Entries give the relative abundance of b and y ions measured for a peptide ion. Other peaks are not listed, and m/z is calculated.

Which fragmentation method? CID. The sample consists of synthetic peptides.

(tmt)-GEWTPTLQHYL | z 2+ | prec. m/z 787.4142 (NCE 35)
295.165: 0.020 = y2
387.711: 0.040 = y6 2+
416.234: 0.030 = b2
432.224: 0.100 = y3
486.761: 0.100 = y8 2+
560.283: 0.020 = y4
579.801: 0.010 = y9 2+
602.314: 0.040 = b3
640.335: 0.780 = b9 2+
673.367: 0.020 = y5
703.361: 0.200 = b4
721.867: 1.000 = b10 2+
871.467: 0.080 = y7
901.462: 0.080 = b6
972.515: 0.020 = y8
1014.546: 0.160 = b7
1142.604: 0.530 = b8
1158.594: 0.020 = y9
1279.663: 0.020 = b9

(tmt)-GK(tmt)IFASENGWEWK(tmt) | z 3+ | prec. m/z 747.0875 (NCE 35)
322.728: 0.034 = b2 2+
376.276: 0.466 = y1
379.270: 0.069 = b3 2+
439.242: 0.121 = y4 2+
452.805: 0.224 = b4 2+
488.323: 0.276 = b5 2+
524.774: 0.017 = y6 2+
531.839: 0.224 = b6 2+
562.355: 1.000 = y2
589.296: 0.034 = y7 2+
596.361: 0.724 = b7 2+
632.812: 0.172 = y8 2+
644.450: 0.069 = b2
653.382: 0.896 = b8 2+
668.330: 0.121 = y9 2+
681.893: 0.552 = b9 2+
691.398: 0.776 = y3
741.864: 0.103 = y10 2+
757.534: 0.052 = b3
774.932: 0.604 = b10 2+
839.454: 0.655 = b11 2+
877.477: 0.207 = y4
904.602: 0.086 = b4
932.493: 0.241 = b12 2+
934.498: 0.396 = y5
975.639: 0.086 = b5
977.035: 0.052 = y12 2+
1048.541: 0.207 = y6
1062.671: 0.034 = b6
1177.584: 0.034 = y7
1191.714: 0.086 = b7
1264.616: 0.103 = y8
1305.757: 0.034 = b8
1335.653: 0.207 = y9
1362.778: 0.034 = b9
1482.721: 0.017 = y10
1677.900: 0.017 = b11

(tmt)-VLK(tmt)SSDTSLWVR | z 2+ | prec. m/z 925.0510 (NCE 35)
329.239: 0.040 = b1
442.323: 0.040 = b2
460.267: 0.040 = y3
544.839: 0.110 = b6 2+
573.351: 0.030 = y4
595.363: 0.030 = b7 2+
638.879: 0.140 = b8 2+
660.383: 0.060 = y5
695.421: 0.240 = b9 2+
704.393: 0.060 = y10 2+
760.935: 0.140 = y11 2+
761.430: 1.000 = y6
788.461: 0.220 = b10 2+
799.581: 0.140 = b3
837.995: 0.260 = b11 2+
876.457: 0.040 = y7
886.613: 0.060 = b4
963.489: 0.050 = y8
973.645: 0.020 = b5
1050.521: 0.230 = y9
1088.672: 0.930 = b6
1189.719: 0.020 = b7
1276.751: 0.050 = b8
1389.835: 0.070 = b9
1407.779: 0.070 = y10
1520.863: 0.140 = y11
1575.915: 0.160 = b10
1674.983: 0.110 = b11

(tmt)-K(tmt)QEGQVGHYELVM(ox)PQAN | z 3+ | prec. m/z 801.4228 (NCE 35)
429.209: 0.100 = y4
576.245: 0.100 = y5
609.285: 0.030 = y10 2+
637.795: 0.010 = y11 2+
661.883: 0.020 = b8 2+
743.414: 0.040 = b9 2+
751.359: 0.040 = y13 2+
779.870: 0.130 = y14 2+
807.936: 0.050 = b10 2+
864.478: 0.140 = b11 2+
914.012: 0.460 = b12 2+
987.530: 1.000 = b13 2+
1100.085: 0.020 = b15 2+

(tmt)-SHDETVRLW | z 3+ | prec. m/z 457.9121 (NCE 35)
205.097: 0.120 = y1
227.634: 0.320 = b2 2+
285.148: 1.000 = b3 2+
317.202: 0.090 = b1
318.181: 0.070 = y2
337.703: 0.020 = y5 2+
349.669: 0.950 = b4 2+
400.193: 0.240 = b5 2+
402.224: 0.030 = y6 2+
449.727: 0.030 = b6 2+
474.282: 0.180 = y3
527.778: 0.210 = b7 2+
569.288: 0.110 = b3
573.351: 0.370 = y4
584.320: 0.260 = b8 2+
674.398: 0.700 = y5
698.331: 0.020 = b4
803.441: 0.230 = y6
918.468: 0.070 = y7

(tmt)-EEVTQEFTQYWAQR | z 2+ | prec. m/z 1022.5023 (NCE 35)
359.213: 0.333 = b1
488.255: 1.000 = b2
560.294: 0.333 = y4
587.324: 0.667 = b3
688.371: 0.333 = b4
723.357: 0.500 = y5
816.430: 0.500 = b5
851.416: 0.167 = y6
945.473: 1.000 = b6
952.464: 0.333 = y7
1092.541: 0.333 = b7
1099.532: 0.667 = y8
1193.589: 0.333 = b8
1228.575: 0.500 = y9
1321.647: 0.333 = b9
1356.633: 0.333 = y10
1457.681: 0.667 = y11
1484.711: 0.333 = b10
1556.749: 0.333 = y12
1685.792: 0.167 = y13

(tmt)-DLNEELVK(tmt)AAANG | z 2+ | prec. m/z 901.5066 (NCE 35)
345.197: 0.250 = b1
430.264: 0.040 = y7 2+
458.281: 0.120 = b2
486.806: 0.020 = y8 2+
572.324: 0.090 = b3
615.848: 0.010 = y10 2+
700.414: 0.560 = b8 2+
701.367: 0.200 = b4
729.412: 0.030 = y12 2+
735.932: 0.780 = b9 2+
760.451: 0.230 = y6
771.451: 1.000 = b10 2+
806.969: 0.760 = b11 2+
830.409: 0.260 = b5
859.520: 0.170 = y7
863.991: 0.860 = b12 2+
943.493: 0.200 = b6
972.604: 0.120 = y8
1042.562: 0.220 = b7
1101.646: 0.120 = y9
1230.689: 0.060 = y10
1344.732: 0.070 = y11
1399.820: 0.030 = b8
1457.816: 0.090 = y12
1470.857: 0.010 = b9

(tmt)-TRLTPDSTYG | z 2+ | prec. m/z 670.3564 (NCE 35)
239.103: 0.050 = y2
399.755: 0.040 = b5 2+
427.182: 0.020 = y4
457.269: 1.000 = b6 2+
487.319: 0.040 = b2
500.785: 0.090 = b7 2+
505.251: 0.010 = y9 2+
542.209: 0.100 = y5
551.309: 0.330 = b8 2+
600.403: 0.030 = b3
632.840: 0.220 = b9 2+
639.262: 0.230 = y6
701.451: 0.070 = b4
740.310: 0.020 = y7
913.530: 0.060 = b6
1000.562: 0.030 = b7
1101.610: 0.100 = b8

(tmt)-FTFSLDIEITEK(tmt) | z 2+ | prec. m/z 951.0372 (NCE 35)
376.276: 0.915 = y1
377.239: 0.373 = b1
478.286: 0.254 = b2
481.292: 0.068 = y6 2+
505.318: 0.169 = y2
595.348: 0.034 = y8 2+
606.366: 0.458 = y3
625.355: 0.271 = b3
638.864: 0.068 = y9 2+
712.387: 0.373 = b4
719.450: 0.576 = y4
825.471: 0.254 = b5
848.493: 0.525 = y5
940.498: 0.915 = b6
961.577: 1.000 = y6
1053.582: 0.288 = b7
1076.604: 0.508 = y7
1182.624: 0.593 = b8
1189.688: 0.271 = y8
1276.720: 0.407 = y9
1295.708: 0.305 = b9
1396.756: 0.153 = b10
1423.788: 0.203 = y10
1524.836: 0.288 = y11
1525.799: 0.271 = b11

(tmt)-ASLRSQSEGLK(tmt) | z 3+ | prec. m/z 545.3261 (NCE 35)
188.642: 0.054 = y1 2+
273.694: 0.081 = y3 2+
301.207: 0.135 = b1
329.216: 0.216 = b4 2+
338.216: 0.081 = y4 2+
372.732: 0.108 = b5 2+
376.276: 1.000 = y1
381.732: 0.027 = y5 2+
388.239: 0.162 = b2
436.761: 0.189 = b6 2+
445.761: 0.081 = y6 2+
480.277: 0.189 = b7 2+
489.360: 0.324 = y2
501.323: 0.351 = b3
567.327: 0.054 = y8 2+
573.309: 0.270 = b9 2+
623.869: 0.108 = y9 2+
629.851: 0.189 = b10 2+
657.424: 0.162 = b4
667.385: 0.297 = y10 2+
675.424: 0.378 = y4
744.457: 0.108 = b5
762.456: 0.406 = y5
872.515: 0.054 = b6
890.514: 0.054 = y6
959.547: 0.054 = b7
977.547: 0.135 = y7
1088.590: 0.054 = b8
1145.611: 0.027 = b9
1258.695: 0.027 = b10

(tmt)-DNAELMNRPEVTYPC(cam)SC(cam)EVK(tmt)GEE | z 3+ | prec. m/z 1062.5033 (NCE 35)
345.197: 0.271 = b1
346.195: 0.051 = y4 2+
395.729: 0.017 = y5 2+
459.240: 0.153 = b2
460.250: 0.051 = y6 2+
530.277: 0.119 = b3
587.298: 0.220 = b8 2+
635.824: 0.051 = b9 2+
659.320: 0.424 = b4
663.797: 0.017 = y9 2+
691.382: 0.356 = y4
700.346: 0.424 = b10 2+
712.323: 0.153 = y10 2+
749.880: 0.153 = b11 2+
772.404: 0.339 = b5
790.451: 0.322 = y5
793.855: 0.034 = y11 2+
800.404: 0.322 = b12 2+
844.379: 0.051 = y12 2+
881.935: 0.661 = b13 2+
893.913: 0.051 = y13 2+
903.444: 0.237 = b6
919.493: 0.136 = y6
930.462: 0.068 = b14 2+
958.434: 0.051 = y14 2+
1010.477: 0.288 = b15 2+
1017.487: 0.220 = b7
1053.993: 0.034 = b16 2+
1079.524: 0.119 = y7
1085.011: 0.136 = y16 2+
1134.008: 0.119 = b17 2+
1142.033: 0.051 = y17 2+
1166.556: 0.271 = y8
1173.588: 0.254 = b8
1198.530: 0.560 = b18 2+
1207.553: 0.237 = y18 2+
1248.064: 0.322 = b19 2+
1264.095: 0.509 = y19 2+
1270.641: 0.034 = b9
1326.587: 0.102 = y9
1328.616: 0.153 = y20 2+
1364.135: 0.237 = y21 2+
1399.684: 0.102 = b10
1421.156: 0.441 = y22 2+
1423.640: 1.000 = y10
1426.693: 0.085 = b20 2+
1455.203: 0.017 = b21 2+
1498.752: 0.102 = b11
1586.703: 0.119 = y11
1599.800: 0.051 = b12
1687.750: 0.085 = y12
1762.863: 0.153 = b13
1786.819: 0.085 = y13

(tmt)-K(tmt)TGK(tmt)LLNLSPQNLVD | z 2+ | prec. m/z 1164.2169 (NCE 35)
460.240: 0.010 = y4
587.428: 0.070 = b1
685.352: 0.120 = y6
688.476: 0.030 = b2
721.987: 0.350 = b7 2+
745.497: 0.020 = b3
772.384: 0.040 = y7
778.529: 0.310 = b8 2+
791.972: 0.010 = y12 2+
820.483: 0.020 = y13 2+
822.045: 0.560 = b9 2+
871.006: 0.050 = y14 2+
885.468: 0.040 = y8
934.600: 0.210 = b11 2+
991.622: 1.000 = b12 2+
999.511: 0.080 = y9
1048.164: 0.750 = b13 2+
1097.698: 0.920 = b14 2+
1102.755: 0.190 = b4
1112.595: 0.050 = y10
1215.839: 0.120 = b5
1328.923: 0.230 = b6
1442.966: 0.080 = b7
1556.050: 0.200 = b8
1639.958: 0.030 = y13
1643.082: 0.360 = b9
1741.006: 0.030 = y14

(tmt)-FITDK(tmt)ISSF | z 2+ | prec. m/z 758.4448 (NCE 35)
377.239: 0.270 = b1
490.323: 0.170 = b2
532.331: 0.460 = b5 2+
588.873: 0.500 = b6 2+
591.370: 0.090 = b3
632.389: 0.470 = b7 2+
675.905: 0.340 = b8 2+
706.397: 1.000 = b4
810.492: 0.910 = y5
925.519: 0.130 = y6
1026.567: 0.370 = y7
1063.655: 0.020 = b5
1139.651: 0.330 = y8
1176.739: 0.020 = b6

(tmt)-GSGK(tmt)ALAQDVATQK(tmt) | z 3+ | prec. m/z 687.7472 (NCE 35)
374.224: 0.010 = b2
376.276: 0.110 = y1
394.755: 0.040 = b4 2+
430.274: 0.070 = b5 2+
431.245: 0.030 = b3
486.816: 0.310 = b6 2+
504.334: 0.090 = y2
522.334: 0.220 = b7 2+
586.364: 0.260 = b8 2+
605.382: 0.230 = y3
643.877: 1.000 = b9 2+
676.419: 0.260 = y4
693.411: 0.150 = b10 2+
728.930: 0.350 = b11 2+
775.488: 0.340 = y5
779.454: 0.130 = b12 2+
788.503: 0.020 = b4
815.998: 0.010 = y11 2+
843.483: 0.090 = b13 2+
844.509: 0.080 = y12 2+
859.540: 0.010 = b5
888.025: 0.040 = y13 2+
890.514: 0.090 = y6
972.624: 0.020 = b6
1018.573: 0.050 = y7
1043.661: 0.020 = b7
1089.610: 0.050 = y8
1202.694: 0.020 = y9
1286.747: 0.020 = b9